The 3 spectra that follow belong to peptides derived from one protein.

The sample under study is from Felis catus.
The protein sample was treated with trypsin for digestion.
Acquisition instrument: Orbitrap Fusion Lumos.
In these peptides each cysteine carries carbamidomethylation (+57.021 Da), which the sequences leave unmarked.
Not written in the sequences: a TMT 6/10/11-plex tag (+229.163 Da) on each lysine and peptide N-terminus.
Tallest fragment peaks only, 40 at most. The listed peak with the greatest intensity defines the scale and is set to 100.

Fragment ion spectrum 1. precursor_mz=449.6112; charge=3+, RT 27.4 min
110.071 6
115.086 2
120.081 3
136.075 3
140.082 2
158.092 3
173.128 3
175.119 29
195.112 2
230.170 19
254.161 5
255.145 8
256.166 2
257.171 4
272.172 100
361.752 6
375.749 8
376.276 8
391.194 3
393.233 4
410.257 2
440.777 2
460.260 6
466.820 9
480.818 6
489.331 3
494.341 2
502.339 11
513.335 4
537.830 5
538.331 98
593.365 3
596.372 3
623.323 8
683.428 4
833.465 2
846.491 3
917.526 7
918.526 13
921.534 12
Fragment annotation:
y1 +R: 175.12
y2 +P: 272.17
b1 +Y: 393.23
b2++ +K: 375.75
b4++ +PL: 480.82
b5++ +D: 538.33
y1-NH3: 158.09
y2-H2O: 254.16
y2-NH3: 255.15
KPLD internal: 683.43
Y immonium: 136.08
tag ion: 230.17
Sequences that fit:
1. YKPLDPR [probable, 95%]

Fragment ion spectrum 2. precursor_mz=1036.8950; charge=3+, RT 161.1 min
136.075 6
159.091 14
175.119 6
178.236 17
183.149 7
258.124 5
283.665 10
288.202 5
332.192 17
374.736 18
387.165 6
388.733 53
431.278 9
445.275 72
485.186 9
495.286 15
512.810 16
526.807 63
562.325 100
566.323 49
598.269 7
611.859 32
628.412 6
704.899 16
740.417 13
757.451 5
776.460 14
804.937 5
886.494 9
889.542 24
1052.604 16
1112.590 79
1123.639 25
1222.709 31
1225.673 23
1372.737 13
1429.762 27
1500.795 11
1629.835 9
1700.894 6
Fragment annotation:
y1 +R: 175.12
y2 +L: 288.20
y5 +LLN: 628.41
y6 +E: 757.45
y7 +E: 886.49
y9 +PE: 1112.59
y10 +L: 1225.67
y11 +F: 1372.74
y12 +G: 1429.76
y13 +A: 1500.80
y14 +E: 1629.84
b3 +GHA: 495.29
b4 +A: 566.32
b4++: 283.67
b5++ +P: 332.19
b6 +I: 776.46
b6++: 388.73
b7 +L: 889.54
b7++: 445.28
b8 +Y: 1052.60
b8++: 526.81
b9 +A: 1123.64
b9++: 562.33
b10 +V: 1222.71
b10++: 611.86
b11++ +W: 704.90
b12++ +A: 740.42
b13++ +E: 804.94
WA internal: 258.12
WAE internal: 387.17
PEEE internal: 485.19
PEEEL internal: 598.27
Y immonium: 136.08
W immonium: 159.09
Sequences that fit:
1. GHAAPILYAVWAEAGFLPEEELLNLR [confident, 99%]

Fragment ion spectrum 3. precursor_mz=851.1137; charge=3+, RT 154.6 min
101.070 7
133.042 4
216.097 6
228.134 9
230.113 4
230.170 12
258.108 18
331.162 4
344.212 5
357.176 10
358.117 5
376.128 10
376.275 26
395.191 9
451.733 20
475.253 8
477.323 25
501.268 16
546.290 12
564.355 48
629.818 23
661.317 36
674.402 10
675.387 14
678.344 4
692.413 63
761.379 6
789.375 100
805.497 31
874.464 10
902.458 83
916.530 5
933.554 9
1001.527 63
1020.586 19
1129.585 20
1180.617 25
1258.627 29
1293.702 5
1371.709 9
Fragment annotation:
y1 +K: 376.28
y2 +T: 477.32
y3 +S: 564.36
y4 +Q: 692.41
y5 +I: 805.50
y6 +Q: 933.55
y7 +S: 1020.59
y8 +C: 1180.62
y9 +I: 1293.70
b1 +N: 344.21
b2 +M: 475.25
b3 +A: 546.29
b4 +D: 661.32
b5 +Q: 789.38
b6 +I: 902.46
b7 +V: 1001.53
b8 +Q: 1129.59
b9 +E: 1258.63
b10 +I: 1371.71
y4-H2O: 674.40
y4-NH3: 675.39
y6-NH3: 916.53
a5: 761.38
a6: 874.46
SQ internal: 216.10
VQ internal: 228.13
QE-CO internal: 230.11
QE internal: 258.11
DQI internal: 357.18
CSQ-H2O internal: 358.12
CSQ internal: 376.13
Q immonium: 101.07
C(cam) immonium: 133.04
tag ion: 230.17
Sequences that fit:
1. NMADQIVQEICSQIQSTK [confident, 99%]

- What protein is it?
  Transketolase (TKT, A0ABI7YVR3).

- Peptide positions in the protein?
  YKPLDPR (58-64), GHAAPILYAVWAEAGFLPEEELLNLR (76-101), NMADQIVQEICSQIQSTK (328-345).

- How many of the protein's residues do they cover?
  Coverage: 51 of 686 residues, 7%.